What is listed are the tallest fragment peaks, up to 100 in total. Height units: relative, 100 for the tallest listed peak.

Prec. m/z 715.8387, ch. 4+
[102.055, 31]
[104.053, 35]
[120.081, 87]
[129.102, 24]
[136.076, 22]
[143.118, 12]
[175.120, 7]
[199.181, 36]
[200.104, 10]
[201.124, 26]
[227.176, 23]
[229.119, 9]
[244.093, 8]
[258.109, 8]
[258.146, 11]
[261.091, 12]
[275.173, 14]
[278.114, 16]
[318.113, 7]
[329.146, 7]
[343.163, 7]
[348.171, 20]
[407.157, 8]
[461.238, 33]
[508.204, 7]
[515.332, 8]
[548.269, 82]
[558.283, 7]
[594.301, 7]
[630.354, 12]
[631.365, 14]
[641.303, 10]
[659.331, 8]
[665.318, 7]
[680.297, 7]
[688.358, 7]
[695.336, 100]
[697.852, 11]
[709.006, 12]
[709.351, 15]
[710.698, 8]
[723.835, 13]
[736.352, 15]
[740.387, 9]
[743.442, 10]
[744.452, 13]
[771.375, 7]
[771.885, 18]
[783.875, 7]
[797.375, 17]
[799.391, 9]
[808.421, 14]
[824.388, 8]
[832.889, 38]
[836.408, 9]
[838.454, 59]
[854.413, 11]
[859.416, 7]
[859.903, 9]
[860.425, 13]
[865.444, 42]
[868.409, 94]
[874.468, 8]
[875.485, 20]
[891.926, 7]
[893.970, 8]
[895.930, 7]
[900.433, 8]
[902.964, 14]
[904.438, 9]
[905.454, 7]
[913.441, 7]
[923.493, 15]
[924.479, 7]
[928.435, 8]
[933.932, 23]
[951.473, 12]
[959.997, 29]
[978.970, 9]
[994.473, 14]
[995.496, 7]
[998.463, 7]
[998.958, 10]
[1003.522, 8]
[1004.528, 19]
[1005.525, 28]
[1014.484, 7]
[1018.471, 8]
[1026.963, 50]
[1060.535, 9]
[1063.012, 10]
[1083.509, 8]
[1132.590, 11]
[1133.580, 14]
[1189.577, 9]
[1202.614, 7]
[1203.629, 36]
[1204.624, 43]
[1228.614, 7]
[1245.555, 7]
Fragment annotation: imm. E at 102.055; imm. M at 104.053; imm. F at 120.081; y1-H2O at 129.102; imm. Y at 136.076; internal NE at 244.093; internal QE at 258.109; y2-NH3 at 258.146; b2-NH3 at 261.091; y2 at 275.173; b2 at 278.114; internal MEG at 318.113; y6^2+ at 348.171; b3 at 407.157; y4 at 461.238; b4 at 508.204; y5 at 548.269; b6 at 680.297; y6 at 695.336; b12^2+ at 723.835; b13^2+ at 797.375; y7 at 808.421; b14-NH3^2+ at 824.388; b14^2+ at 832.889; b15-H2O^2+ at 859.416; b15-NH3^2+ at 859.903; y8 at 865.444; b15^2+ at 868.409; b16^2+ at 933.932; y9 at 994.473; b17^2+ at 998.463; b17^2+ isotope at 998.958; y18-NH3^2+ at 1018.471; b18^2+ at 1026.963; b19^2+ at 1083.509; b10 at 1189.577
Plausible peptides:
* YNETTAKPFHQEFAAMEGLFSGEQK (confidence 99%)
Formula: C128H186N32O41S
Error: +2.9 ppm
Explained intensity: 52%
Bonds covered: 16 of 24
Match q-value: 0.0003
Protein match: Amidohydrolase 3 (Celly_0273, F0RH70)
Protein's organism: Cellulophaga lytica
Neutral mass: 2859.326 Da
Cleavage: one end was not made by the enzyme
Stretches of unproven order: Y1-N2, T5-A6, K7-H10, Q11-E12, G22-E23, Q24-K25

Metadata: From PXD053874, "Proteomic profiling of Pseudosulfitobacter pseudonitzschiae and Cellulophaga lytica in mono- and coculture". Organisms in this study: Cellulophaga lytica and Pseudosulfitobacter pseudonitzschiae. The sample: material: cells from agar colonies; medium: RMAR agar (1.2% agar). Protease used: trypsin. The fragmentation method was HCD, and the measurements were made on Orbitrap Exploris 480.